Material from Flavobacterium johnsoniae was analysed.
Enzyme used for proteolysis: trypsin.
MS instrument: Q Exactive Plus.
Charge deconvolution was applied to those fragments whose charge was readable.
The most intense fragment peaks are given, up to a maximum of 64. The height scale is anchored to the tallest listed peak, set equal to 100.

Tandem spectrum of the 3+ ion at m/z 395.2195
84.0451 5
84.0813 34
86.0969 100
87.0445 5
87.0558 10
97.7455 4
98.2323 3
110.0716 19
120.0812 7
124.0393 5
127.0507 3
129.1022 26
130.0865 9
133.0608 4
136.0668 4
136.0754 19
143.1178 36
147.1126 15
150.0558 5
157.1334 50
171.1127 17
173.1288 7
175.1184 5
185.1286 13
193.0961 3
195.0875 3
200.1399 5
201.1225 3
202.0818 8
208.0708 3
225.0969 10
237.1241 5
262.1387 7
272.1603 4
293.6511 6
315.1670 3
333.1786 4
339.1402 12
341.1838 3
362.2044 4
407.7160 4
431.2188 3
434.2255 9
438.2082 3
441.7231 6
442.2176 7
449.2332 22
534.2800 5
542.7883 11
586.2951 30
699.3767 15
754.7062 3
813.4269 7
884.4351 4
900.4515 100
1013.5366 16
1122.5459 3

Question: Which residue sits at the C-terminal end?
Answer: Lysine [K].

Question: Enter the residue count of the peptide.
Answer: Residues: 11.

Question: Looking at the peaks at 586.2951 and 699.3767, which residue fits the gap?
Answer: The distance between the peaks is 113.0816, which fits the residue mass of leucine or isoleucine (L/I), 113.0841.

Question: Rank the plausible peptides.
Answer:
- VAISNLHSNTK, 0.99

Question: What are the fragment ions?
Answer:
  86.0969 immonium L/I
  900.4515 y_8
  157.1334 int. AI-28
  143.1178 a_2
  84.0813 immonium K-17
  586.2951 y_5
  129.1022 y_1-18
  449.2332 y_4
  110.0716 immonium H
  171.1127 b_2
  1013.5366 y_9
  699.3767 y_6
  147.1126 y_1
  185.1286 int. AI
  339.1402 int. HSN
  542.7883 y_10^2
  225.0969 int. HS
  87.0558 immonium N
  130.0865 y_1-17
  202.0818 int. SN
  442.2176 y_8-17^2
  173.1288 int. IS-28
  813.4269 y_7
  441.7231 y_8-18^2
  293.6511 y_5^2
  534.2800 y_10-17^2
  272.1603 int. AIS
  362.2044 y_3
  315.1670 int. ISN
  201.1225 int. IS
  431.2188 y_4-18
  341.1838 y_6-18^2

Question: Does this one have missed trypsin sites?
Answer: It has none.